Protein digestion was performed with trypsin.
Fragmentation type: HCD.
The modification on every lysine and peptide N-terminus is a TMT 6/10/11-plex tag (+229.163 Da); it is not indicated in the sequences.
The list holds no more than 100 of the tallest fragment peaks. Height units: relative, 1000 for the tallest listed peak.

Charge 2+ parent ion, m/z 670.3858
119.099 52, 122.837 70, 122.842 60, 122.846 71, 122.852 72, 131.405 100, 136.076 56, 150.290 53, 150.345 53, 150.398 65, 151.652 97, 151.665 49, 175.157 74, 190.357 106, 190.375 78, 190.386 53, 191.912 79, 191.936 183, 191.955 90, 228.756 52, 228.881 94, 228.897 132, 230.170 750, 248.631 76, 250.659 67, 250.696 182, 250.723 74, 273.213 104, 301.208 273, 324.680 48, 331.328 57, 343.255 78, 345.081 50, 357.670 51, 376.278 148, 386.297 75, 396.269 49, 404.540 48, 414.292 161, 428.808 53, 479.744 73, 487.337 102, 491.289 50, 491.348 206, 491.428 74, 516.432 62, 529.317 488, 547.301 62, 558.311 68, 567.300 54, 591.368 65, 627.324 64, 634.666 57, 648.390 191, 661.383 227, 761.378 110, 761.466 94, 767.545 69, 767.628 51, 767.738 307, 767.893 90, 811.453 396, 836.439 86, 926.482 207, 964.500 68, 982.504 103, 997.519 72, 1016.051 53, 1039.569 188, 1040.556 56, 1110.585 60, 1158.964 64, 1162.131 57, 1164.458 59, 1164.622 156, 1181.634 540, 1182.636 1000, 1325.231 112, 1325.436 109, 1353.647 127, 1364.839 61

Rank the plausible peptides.
AIDYGSQK, high, 99%

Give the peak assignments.
  376.278 y1
  591.368 y3
  648.390 y4
  811.453 y5
  926.482 y6
  1039.569 y7
  301.208 b1
  414.292 b2
  529.317 b3
  836.439 b6
  964.500 b7
  273.213 a1
  386.297 a2
  661.383 parent-H2O²⁺
  136.076 imm. Y
  230.170 whole tag

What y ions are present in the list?
y1, y3, y4, y5, y6 and y7.

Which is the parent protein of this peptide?
Ribosomal-protein-alanine N-acetyltransferase RimI (BWR10_10745, A0AAC9LYB2), residues 124 to 131; number of other genes with the same peptide: 1.

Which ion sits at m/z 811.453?
Identity of m/z 811.453: y5 - the last 5 residues (YGSQK), charge 1+.

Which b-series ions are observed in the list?
b1, b2, b3, b6 and b7.